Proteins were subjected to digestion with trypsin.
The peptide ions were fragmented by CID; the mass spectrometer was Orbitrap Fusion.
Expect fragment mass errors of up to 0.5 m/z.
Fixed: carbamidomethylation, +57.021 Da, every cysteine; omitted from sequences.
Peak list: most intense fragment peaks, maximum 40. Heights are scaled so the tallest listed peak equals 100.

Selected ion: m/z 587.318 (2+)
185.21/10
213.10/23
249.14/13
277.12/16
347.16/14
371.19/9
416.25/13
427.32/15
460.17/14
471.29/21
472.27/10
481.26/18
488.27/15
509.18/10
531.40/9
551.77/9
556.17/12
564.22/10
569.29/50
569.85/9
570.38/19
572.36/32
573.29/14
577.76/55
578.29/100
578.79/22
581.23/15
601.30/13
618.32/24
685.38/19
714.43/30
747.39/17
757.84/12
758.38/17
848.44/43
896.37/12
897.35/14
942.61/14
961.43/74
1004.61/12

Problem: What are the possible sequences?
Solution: VLLTESDPATK, 99%

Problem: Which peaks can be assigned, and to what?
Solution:
416.25 → y4
531.40 → y5
618.32 → y6
747.39 → y7
848.44 → y8
961.43 → y9
481.26 → y9^2
213.10 → b2
427.32 → b4
758.38 → b7
601.30 → y6-17
185.21 → a2
578.29 → precursor-18^2

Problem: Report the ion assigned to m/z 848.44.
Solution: What appears at m/z 848.44 is y8, namely the last 8 residues (TESDPATK), charge 1+.

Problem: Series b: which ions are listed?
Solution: b2, b4 and b7.

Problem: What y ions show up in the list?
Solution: y4, y5, y6, y7, y8 and y9.

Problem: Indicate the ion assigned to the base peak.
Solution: m/z 578.29: precursor-18^2, the whole peptide after loss of water.